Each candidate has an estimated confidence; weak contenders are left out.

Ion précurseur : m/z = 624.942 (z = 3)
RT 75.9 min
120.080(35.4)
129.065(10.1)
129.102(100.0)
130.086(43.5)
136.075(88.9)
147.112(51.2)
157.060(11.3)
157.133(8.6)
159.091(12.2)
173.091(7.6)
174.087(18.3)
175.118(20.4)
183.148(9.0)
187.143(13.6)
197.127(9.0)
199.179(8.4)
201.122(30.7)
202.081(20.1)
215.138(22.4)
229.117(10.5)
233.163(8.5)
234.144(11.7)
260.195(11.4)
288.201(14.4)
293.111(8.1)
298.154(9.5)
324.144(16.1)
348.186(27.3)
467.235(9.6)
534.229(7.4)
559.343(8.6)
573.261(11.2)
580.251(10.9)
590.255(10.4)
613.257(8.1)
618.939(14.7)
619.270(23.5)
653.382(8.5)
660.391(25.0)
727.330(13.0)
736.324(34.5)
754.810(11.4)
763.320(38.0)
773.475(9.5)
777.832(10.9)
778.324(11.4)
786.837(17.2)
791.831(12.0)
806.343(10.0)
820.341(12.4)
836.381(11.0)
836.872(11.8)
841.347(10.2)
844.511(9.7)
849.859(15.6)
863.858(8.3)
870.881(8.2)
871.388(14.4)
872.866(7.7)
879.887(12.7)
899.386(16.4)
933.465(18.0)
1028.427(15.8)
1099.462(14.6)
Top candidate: NSVNLSWQQPAFDGGSK + a calcium ion in place of two protons (+37.947 Da) (site open) (40%) / something else (60%)
Neutral mass: 1871.804 Da
Annotated peaks: 147.112 y1, 234.144 y2, 348.186 y4, 786.837 y14²⁺, 879.887 y16²⁺, 202.081 b2, 129.102 y1-H2O, 130.086 y1-NH3, 777.832 y14-H2O²⁺, 778.324 y14-NH3²⁺, 870.881 y16-H2O²⁺, 174.087 a2, 618.939 parent-H2O³⁺, 619.270 parent-NH3³⁺, 120.080 immonium F, 159.091 immonium W, 871.388 y16-H2O²⁺ M+1

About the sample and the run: Derived from Mus musculus. The study examines how pancreatic cancer-induced cachexia changes the active kinome of skeletal muscle. Mice received orthotopic pancreatic cancer cells or a sham surgery. Quadriceps muscle was collected when tumour-bearing mice showed cachexia and was profiled by kinase inhibitor bead enrichment and LC-MS/MS. Sample conditions: strain: C57BL/6J; material: quadriceps muscle; extract: multiplexed kinase inhibitor bead enrichment. Proteolytic enzyme: trypsin. The peptide ions were fragmented by HCD; the mass spectrometer was Q Exactive HF.